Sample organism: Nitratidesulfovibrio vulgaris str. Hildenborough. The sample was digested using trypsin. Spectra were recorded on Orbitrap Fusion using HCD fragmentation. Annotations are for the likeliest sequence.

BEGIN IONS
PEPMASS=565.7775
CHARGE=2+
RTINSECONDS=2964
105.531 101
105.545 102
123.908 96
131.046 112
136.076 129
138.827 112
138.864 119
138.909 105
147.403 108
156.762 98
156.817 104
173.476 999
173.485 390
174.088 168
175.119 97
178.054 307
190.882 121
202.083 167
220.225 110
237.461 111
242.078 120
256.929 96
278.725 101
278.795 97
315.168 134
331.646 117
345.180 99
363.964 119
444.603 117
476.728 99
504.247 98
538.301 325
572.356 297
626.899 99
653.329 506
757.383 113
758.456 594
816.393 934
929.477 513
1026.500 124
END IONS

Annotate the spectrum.
* 136.076 = immonium Y
* 174.088 = a2
* 175.119 = y1
* 202.083 = b2
* 315.168 = b3
* 538.301 = y4
* 653.329 = y5
* 816.393 = y6
* 929.477 = y7

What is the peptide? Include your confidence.
NSLYDSYIR
Confidence in the match: 99%

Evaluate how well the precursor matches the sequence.
The theoretical m/z is 565.7775, which gives an error of +0.1 ppm.

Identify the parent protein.
Adenine specific DNA methyltransferase, putative (DVU_2175, Q72A22), residues 1039 to 1047.